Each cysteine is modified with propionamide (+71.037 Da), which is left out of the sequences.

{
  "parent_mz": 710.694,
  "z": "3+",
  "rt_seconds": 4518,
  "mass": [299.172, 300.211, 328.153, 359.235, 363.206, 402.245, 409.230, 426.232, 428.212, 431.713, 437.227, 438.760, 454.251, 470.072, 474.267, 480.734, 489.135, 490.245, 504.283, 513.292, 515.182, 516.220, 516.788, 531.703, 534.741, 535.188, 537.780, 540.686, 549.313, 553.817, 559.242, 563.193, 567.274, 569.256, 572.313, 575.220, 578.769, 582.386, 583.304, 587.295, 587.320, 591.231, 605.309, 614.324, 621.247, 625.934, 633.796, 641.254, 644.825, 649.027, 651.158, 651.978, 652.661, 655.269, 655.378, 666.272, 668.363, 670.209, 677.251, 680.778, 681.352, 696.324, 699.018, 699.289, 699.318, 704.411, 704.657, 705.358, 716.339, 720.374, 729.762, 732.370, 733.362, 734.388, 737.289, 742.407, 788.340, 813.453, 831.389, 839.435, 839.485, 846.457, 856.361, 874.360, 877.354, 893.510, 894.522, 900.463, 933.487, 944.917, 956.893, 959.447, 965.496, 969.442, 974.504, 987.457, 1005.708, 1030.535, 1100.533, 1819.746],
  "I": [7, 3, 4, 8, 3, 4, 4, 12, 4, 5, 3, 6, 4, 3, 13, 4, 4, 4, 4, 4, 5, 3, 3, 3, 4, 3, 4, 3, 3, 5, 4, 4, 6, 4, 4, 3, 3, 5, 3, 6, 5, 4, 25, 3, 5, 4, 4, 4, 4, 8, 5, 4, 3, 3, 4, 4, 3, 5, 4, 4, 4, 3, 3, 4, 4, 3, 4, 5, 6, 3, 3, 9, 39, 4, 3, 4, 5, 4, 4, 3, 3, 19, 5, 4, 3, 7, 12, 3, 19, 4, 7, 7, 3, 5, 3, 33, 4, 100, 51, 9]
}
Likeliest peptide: SNSPTHYSLLPSLQMDALR - 99%
Modifications: none
Theoretical neutral mass: 2129.0575 Da
Intensity explained: 49%
Bonds covered: 9 of 18
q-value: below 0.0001
Species: Homo sapiens
Precursor neutral mass: 2129.060 Da
Matched peaks: 359.235 = y3 | 426.232 = int. PSLQ | 474.267 = y4 | 572.313 = y10²⁺ | 587.295 = y5-H2O | 605.309 = y5 | 716.339 = y6-NH3 | 733.362 = y6 | 846.457 = y7 | 856.361 = b8-H2O | 874.360 = b8 | 933.487 = y8 | 969.442 = b9-H2O | 987.457 = b9 | 1030.535 = y9 | 1100.533 = b10

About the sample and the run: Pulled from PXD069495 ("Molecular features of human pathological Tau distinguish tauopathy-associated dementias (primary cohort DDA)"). organism=Homo sapiens. Experimental condition: material: cerebral cortex; clinical group: chronic traumatic encephalopathy; extract: sarkosyl-insoluble fraction. The digesting enzyme was trypsin. The mass spectrometer was timsTOF Pro.